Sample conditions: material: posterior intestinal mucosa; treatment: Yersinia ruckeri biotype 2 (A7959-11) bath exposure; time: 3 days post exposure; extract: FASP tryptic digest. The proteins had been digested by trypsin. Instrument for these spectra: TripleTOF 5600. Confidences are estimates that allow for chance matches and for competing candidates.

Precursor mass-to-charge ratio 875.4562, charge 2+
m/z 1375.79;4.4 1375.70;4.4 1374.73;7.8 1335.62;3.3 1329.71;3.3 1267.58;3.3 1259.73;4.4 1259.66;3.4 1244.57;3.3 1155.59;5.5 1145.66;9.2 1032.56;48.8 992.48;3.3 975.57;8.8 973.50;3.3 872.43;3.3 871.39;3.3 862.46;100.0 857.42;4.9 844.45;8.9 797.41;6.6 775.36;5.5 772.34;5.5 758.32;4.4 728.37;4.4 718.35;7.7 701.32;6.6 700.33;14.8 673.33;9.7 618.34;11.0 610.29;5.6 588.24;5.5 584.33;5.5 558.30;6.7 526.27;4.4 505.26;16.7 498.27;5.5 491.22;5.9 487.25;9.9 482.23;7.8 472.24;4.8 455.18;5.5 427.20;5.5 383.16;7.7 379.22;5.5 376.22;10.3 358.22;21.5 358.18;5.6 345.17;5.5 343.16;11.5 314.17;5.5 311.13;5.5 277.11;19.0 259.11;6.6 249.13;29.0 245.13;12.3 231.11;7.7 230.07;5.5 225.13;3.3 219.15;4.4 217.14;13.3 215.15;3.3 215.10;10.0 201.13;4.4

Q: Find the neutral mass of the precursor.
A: It is 1748.898 Da, since (m/z − 1.00728) × 2 gives that value.

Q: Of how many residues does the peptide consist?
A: Its length is 16 residues.

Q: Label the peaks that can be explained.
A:
y8 862.46
y10 1032.56
a2 249.13
y4-H2O 358.22
b2 277.11
y5 505.26
b6-H2O 700.33
DNL internal 343.16
y6 618.34
y4 376.22
VD internal 215.10
y5-H2O 487.25
y11 1145.66
y8-H2O 844.45
y9 975.57
y13 1374.73
b6 718.35
PFLEA internal 558.30
b2-H2O 259.11
b6-NH3 701.32
b4 491.22
b3-H2O 358.18
b5-NH3 588.24
b7 775.36
y2-NH3 201.13

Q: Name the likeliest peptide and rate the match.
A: EFVDNLGIPFLEASAK
Probability: 99%

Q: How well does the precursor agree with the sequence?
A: Computed m/z 875.4565, giving -0.4 ppm error.